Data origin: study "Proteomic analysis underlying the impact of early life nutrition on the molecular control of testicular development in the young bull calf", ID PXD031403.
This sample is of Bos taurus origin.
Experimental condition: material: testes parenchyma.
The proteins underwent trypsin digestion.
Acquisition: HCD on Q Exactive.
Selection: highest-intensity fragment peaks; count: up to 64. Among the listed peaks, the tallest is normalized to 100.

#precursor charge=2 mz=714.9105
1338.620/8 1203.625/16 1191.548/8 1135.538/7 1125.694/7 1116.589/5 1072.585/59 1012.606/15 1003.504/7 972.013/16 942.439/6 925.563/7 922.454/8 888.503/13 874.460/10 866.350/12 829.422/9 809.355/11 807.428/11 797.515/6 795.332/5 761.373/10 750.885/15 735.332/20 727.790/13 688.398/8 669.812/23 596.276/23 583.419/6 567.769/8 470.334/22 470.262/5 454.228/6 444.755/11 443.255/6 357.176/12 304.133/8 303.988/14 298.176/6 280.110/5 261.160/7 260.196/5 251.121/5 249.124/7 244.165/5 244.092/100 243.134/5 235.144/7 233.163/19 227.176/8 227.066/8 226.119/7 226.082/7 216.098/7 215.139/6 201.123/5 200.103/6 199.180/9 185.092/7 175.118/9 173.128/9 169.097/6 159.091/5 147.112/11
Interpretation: VGM(ox)LSQVDIPILK - 90%
Modifications: oxidation on M3; Chemical formula: C64H113N15O19S; Precursor error: +0.5 ppm; Intensity explained: 12%; Cleavages seen: 8 of 12; Species: Bos taurus; Neutral mass: 1427.806 Da
Marked peaks: 147.11 [y1]; 260.20 [y2]; 304.13 [b3]; 470.33 [y4]; 583.42 [y5]; 797.52 [y7]; 925.56 [y8]; 1012.61 [y9]; 1125.69 [y10]
Probably co-isolated: LLSLELQEELSR [z=2] - 175.12 [y1]; 227.18 [b2]; 874.46 [y7]; 1003.50 [y8]; 1116.59 [y9]; 1203.63 [y10]